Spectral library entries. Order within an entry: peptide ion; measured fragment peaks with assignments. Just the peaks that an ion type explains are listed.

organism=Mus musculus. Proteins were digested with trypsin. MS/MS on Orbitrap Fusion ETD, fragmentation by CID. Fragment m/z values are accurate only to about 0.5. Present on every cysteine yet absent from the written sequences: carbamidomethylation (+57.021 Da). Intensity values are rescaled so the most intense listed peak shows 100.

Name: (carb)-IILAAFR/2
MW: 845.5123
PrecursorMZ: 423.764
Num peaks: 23
129.19 8 a1
157.01 17 b1
175.10 5 y1
242.12 3 a2
270.17 46 b2
322.23 28 y2
365.27 2 b3-18
383.27 80 b3
384.27 16 b3 M+1
393.24 59 y3
394.20 10 y3 M+1
414.62 14 prec-18^2
454.30 61 b4
455.32 13 b4 M+1
464.31 100 y4
465.31 23 y4 M+1
525.33 28 b5
526.39 7 b5 M+1
577.35 72 y5
578.33 20 y5 M+1
672.39 7 b6
690.51 41 y6
691.57 18 y6 M+1
Reliability: probable